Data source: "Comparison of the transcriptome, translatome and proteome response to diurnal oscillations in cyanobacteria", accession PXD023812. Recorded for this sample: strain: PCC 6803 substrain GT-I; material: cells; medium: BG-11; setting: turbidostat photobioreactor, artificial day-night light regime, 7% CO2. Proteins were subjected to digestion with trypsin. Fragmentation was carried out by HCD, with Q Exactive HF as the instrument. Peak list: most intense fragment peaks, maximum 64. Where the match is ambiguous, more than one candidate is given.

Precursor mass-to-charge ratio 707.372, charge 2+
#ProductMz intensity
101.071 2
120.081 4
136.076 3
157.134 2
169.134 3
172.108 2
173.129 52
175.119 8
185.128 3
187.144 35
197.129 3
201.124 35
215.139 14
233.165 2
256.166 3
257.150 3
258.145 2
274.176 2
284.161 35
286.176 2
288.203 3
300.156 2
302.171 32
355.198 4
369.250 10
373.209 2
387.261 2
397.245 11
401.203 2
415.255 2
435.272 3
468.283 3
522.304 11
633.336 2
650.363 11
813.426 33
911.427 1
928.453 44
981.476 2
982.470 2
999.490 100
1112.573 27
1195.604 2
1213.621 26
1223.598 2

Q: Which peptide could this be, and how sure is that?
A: SLTIADYQSFLR (99%)

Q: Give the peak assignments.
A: 101.071 -> imm(Q) | 120.081 -> imm(F) | 136.076 -> imm(Y) | 157.134 -> IA-CO internal | 173.129 -> a(2) | 175.119 -> y(1) | 185.128 -> IA internal | 187.144 -> LT-CO internal | 197.129 -> LT-H2O internal | 201.124 -> b(2) | 215.139 -> LT internal | 274.176 -> a(3) | 284.161 -> b(3)-H2O | 286.176 -> TIA internal | 288.203 -> y(2) | 300.156 -> IAD internal | 302.171 -> b(3) | 387.261 -> a(4) | 397.245 -> b(4)-H2O | 401.203 -> TIAD internal | 415.255 -> b(4) | 435.272 -> y(3) | 468.283 -> b(5)-H2O | 522.304 -> y(4) | 633.336 -> y(5)-NH3 | 650.363 -> y(5) | 813.426 -> y(6) | 911.427 -> y(7)-NH3 | 928.453 -> y(7) | 981.476 -> y(8)-H2O | 982.470 -> y(8)-NH3 | 999.490 -> y(8) | 1112.573 -> y(9) | 1195.604 -> y(10)-H2O | 1213.621 -> y(10)

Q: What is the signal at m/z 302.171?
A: Peak m/z 302.171 -> b(3): the first 3 residues (SLT), charge 1+.

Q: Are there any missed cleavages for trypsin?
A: No missed sites.

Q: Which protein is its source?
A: HlyB family (hlyB, P74176), residues 2 to 13.

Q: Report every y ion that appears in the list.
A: y1, y2, y3, y4, y5, y6, y7, y8, y9 and y10.